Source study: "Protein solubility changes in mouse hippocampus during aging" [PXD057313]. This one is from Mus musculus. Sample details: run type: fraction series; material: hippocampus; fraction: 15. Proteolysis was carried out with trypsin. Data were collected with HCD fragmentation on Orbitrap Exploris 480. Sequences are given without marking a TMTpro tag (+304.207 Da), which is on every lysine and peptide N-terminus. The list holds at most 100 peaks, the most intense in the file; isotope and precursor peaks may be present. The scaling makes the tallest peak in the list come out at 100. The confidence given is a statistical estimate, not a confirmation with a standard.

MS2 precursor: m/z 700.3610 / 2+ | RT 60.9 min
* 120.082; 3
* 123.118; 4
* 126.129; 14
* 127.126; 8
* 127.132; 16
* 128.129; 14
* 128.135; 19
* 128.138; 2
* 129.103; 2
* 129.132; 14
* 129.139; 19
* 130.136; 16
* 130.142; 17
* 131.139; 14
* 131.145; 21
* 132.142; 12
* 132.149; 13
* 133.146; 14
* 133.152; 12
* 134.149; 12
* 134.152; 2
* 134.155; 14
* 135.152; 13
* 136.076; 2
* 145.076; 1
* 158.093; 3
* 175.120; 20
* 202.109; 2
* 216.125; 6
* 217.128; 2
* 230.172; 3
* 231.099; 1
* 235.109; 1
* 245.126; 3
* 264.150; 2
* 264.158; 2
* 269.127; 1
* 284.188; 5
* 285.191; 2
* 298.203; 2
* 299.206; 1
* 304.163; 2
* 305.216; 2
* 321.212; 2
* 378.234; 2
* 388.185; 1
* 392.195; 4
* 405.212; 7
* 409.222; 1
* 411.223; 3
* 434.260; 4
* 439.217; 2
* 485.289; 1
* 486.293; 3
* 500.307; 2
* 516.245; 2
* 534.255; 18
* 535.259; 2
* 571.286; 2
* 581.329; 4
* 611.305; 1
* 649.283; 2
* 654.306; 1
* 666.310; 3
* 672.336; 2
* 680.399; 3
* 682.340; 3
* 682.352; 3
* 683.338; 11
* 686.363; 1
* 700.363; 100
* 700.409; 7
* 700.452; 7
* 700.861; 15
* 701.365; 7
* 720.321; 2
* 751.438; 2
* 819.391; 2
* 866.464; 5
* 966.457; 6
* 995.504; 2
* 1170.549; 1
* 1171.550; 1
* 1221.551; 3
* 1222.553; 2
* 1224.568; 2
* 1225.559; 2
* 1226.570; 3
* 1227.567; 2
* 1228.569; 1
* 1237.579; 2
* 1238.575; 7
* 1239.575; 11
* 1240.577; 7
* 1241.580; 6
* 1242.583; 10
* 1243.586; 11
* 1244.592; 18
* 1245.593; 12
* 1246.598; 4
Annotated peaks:
- y1, 175.120
- y2, 304.163
- y3, 405.212
- y4, 534.255
- y5, 649.283
- y6, 720.321
- y7, 819.391
- y8, 966.457
- b1, 434.260
- b2, 581.329
- b3, 680.399
- b4, 751.438
- b5, 866.464
- b6, 995.504
- y1-17, 158.093
- y3-17, 388.185
- y4-18, 516.245
- precursor^2, 700.363
- F immonium, 120.082
- intact tag, 305.216
- tag reporter, 126.129
- tag reporter, 127.126
- tag reporter, 127.132
- tag reporter, 128.129
- tag reporter, 128.135
- tag reporter, 128.138
- tag reporter, 129.132
- tag reporter, 129.139
- tag reporter, 130.136
- tag reporter, 130.142
- tag reporter, 131.139
- tag reporter, 131.145
- tag reporter, 132.142
- tag reporter, 132.149
- tag reporter, 133.146
- tag reporter, 133.152
- tag reporter, 134.149
- tag reporter, 134.152
- tag reporter, 134.155
- tag reporter, 135.152
- y4 isotope, 535.259
- precursor^2 isotope, 700.861
- precursor^2 2nd isotope, 701.365
Suggested sequence: EFVADETER
Conf.: 99%
PTMs: only the fixed ones | Monoisotopic mass: 1398.6952 Da | Precursor error: +8.8 ppm | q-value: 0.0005 | Observed mass: 1398.707 Da